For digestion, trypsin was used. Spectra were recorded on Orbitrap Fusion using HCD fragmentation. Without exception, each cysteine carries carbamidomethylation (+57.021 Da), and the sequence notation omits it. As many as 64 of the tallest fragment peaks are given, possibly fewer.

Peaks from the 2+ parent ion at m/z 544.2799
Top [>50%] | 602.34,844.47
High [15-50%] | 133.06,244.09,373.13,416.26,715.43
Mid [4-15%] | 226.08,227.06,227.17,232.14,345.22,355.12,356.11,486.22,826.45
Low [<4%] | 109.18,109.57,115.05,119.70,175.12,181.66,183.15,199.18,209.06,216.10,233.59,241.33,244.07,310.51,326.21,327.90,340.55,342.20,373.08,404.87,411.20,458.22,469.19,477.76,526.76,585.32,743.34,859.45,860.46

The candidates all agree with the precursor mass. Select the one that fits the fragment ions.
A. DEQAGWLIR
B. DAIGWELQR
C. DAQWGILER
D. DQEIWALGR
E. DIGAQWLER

Choice D, DQEIWALGR. Ion matches (b and y): 3 for A, 2 for B, 1 for C, 11 for D and 2 for E.

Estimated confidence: 99%
Ions assigned: y1 at 175.12, y2 at 232.14, y3 at 345.22, y4 at 416.26, y5 at 602.34, y6 at 715.43, y7 at 844.47, b2 at 244.09, b3 at 373.13, b4 at 486.22, b6 at 743.34, y5-NH3 at 585.32, y7-H2O at 826.45, y8-H2O^2+ at 477.76, b2-H2O at 226.08, b2-NH3 at 227.06, b3-H2O at 355.12, b3-NH3 at 356.11, b4-NH3 at 469.19, a2 at 216.10, a4 at 458.22